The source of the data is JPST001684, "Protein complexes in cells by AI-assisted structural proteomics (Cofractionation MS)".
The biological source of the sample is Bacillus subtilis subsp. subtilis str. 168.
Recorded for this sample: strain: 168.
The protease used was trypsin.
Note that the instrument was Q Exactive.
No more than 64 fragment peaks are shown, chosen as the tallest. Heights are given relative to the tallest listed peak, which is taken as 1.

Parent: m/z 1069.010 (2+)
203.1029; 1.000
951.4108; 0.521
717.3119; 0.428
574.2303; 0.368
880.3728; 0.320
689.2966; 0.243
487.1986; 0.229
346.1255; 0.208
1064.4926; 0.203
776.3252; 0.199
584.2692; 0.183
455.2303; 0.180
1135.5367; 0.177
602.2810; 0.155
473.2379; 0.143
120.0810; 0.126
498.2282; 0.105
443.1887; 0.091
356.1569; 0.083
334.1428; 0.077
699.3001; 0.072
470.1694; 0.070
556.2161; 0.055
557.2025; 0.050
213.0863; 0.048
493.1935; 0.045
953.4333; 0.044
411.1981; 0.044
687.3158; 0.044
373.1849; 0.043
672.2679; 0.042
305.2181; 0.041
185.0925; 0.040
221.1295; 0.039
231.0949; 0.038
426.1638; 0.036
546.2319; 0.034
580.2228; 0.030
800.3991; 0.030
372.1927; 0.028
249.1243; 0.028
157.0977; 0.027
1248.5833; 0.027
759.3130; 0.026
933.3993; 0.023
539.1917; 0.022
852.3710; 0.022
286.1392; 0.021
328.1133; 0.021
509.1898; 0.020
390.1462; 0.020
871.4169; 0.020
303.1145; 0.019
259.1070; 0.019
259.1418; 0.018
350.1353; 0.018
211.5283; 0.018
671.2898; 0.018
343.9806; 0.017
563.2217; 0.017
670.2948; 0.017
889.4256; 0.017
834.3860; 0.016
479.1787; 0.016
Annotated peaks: 120.0810 imm. F | 185.0925 y2-18 | 203.1029 y2 | 221.1295 int FT-28 | 249.1243 int FT | 303.1145 int GNM | 328.1133 int TED-18 | 334.1428 y3 | 346.1255 int TED | 350.1353 int DYA | 356.1569 int PSGN | 372.1927 b3 | 390.1462 int SGNM | 455.2303 b4-18 | 473.2379 b4 | 479.1787 int EDYA | 487.1986 y5-18 | 493.1935 int FTED | 509.1898 int TEDY | 574.2303 y6-18 | 584.2692 b5-18 | 602.2810 b5 | 671.2898 y7-18 | 672.2679 y7-17 | 689.2966 y7 | 699.3001 b6-18 | 717.3119 b6 | 776.3252 y8 | 880.3728 b7 | 933.3993 b8-18 | 951.4108 b8 | 1064.4926 b9 | 1135.5367 b10
Putative peptide: [Gln->pyro-Glu]-QLFTEDYALALISPSGNMPS
Certainty: 0.99
PTMs: cyclisation to pyroglutamate on the N-terminus
Formula: C96H145N21O32S
Theoretical neutral mass: 2136.0085 Da
Cleavages seen: 12 of 19
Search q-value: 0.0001
Protein match: Uncharacterized zinc protease YmxG (ymxG, Q04805)
Neutral mass: 2136.005 Da